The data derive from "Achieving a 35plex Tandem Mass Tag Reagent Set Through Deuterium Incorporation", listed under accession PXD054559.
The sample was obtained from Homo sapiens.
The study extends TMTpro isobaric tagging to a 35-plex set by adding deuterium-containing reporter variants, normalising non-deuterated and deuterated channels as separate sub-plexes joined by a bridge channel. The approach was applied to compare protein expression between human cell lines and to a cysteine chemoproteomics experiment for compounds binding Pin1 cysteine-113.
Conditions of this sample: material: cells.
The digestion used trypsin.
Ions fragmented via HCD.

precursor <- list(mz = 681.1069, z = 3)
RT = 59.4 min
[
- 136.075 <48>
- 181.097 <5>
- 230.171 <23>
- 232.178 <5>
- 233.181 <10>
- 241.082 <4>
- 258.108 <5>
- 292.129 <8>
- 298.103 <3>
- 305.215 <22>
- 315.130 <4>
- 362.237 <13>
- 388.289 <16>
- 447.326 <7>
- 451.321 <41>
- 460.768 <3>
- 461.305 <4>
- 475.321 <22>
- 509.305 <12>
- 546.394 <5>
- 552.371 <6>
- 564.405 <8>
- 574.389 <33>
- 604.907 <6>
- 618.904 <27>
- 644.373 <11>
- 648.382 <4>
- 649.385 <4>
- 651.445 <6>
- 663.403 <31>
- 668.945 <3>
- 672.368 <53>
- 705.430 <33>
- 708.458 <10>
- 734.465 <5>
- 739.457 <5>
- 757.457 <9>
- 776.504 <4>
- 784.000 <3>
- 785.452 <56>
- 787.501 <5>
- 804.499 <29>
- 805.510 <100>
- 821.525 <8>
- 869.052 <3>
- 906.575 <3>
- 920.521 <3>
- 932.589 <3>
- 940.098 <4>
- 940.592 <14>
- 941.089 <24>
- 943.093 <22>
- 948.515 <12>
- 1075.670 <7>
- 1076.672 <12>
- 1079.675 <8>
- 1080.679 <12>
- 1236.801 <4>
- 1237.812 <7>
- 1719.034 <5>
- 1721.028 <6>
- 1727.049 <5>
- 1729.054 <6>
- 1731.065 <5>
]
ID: (tmtpro)-GLVMVK(tmtpro)PGSIK(tmtpro) (high)
Mods: a TMTpro tag on the N-terminus, a TMTpro tag on K6 and a TMTpro tag on K11 | Chemical formula: C75[13C]21H168N16[15N]6O22S | Monoisotopic mass: 2040.2951 Da | Error: +1.9 ppm | Explained intensity: 43% | Bond coverage: 9 of 10 | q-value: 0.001
Assignments: cleaved tag = 305.215, b1 = 362.237, a2 = 447.326, y1 = 451.321, b2 = 475.321, a3 = 546.394, y2 = 564.405, b3 = 574.389, b6++ = 618.904, y7++ = 668.945, b4 = 705.430, y4 = 708.458, y8++ = 734.465, b9++ = 739.457, a5 = 776.504, y9++ = 784.000, y5-H2O = 787.501, b5 = 804.499, y5 = 805.510, b6 = 1236.801, y6 = 1237.812